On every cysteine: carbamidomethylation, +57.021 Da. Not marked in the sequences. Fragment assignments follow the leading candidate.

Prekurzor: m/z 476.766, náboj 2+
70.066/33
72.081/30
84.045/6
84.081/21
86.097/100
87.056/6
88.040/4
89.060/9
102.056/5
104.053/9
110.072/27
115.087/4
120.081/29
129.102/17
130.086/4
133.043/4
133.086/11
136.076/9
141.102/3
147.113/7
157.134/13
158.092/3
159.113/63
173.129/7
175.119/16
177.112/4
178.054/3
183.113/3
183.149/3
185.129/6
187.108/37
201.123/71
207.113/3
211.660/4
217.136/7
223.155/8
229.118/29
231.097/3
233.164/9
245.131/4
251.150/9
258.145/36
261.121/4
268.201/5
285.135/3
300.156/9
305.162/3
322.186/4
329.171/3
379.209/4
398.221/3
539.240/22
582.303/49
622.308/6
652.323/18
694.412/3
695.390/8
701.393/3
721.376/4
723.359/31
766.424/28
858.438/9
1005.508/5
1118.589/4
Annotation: y1 175.119 | y2 322.186 | y4 582.303 | y5 695.390 | y6 766.424 | b2 187.108 | b3 258.145 | y1-NH3 158.092 | y2-NH3 305.162 | a2 159.113 | int(AL-CO) 157.134 | int(AL) 185.129 | int(PY) 261.121 | imm(P) 70.066 | imm(V) 72.081 | imm(L/I) 86.097 | imm(F) 120.081 | imm(Y) 136.076
Assignment: SVALPYFR
Est. probability: 98%
PTMs: none; Matched intensity: 52%; Bond coverage: 5 of 7; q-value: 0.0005; Species: Nematostella vectensis; Neutral mass: 951.517 Da; Order not fixed by the main ion series: S1-V2, P5-Y6

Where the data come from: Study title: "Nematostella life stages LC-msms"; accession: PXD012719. The sample comes from Nematostella vectensis. The peptides result from digestion with trypsin. The mass spectrometer was Q Exactive. Note that fragments of known charge are reported as if singly charged.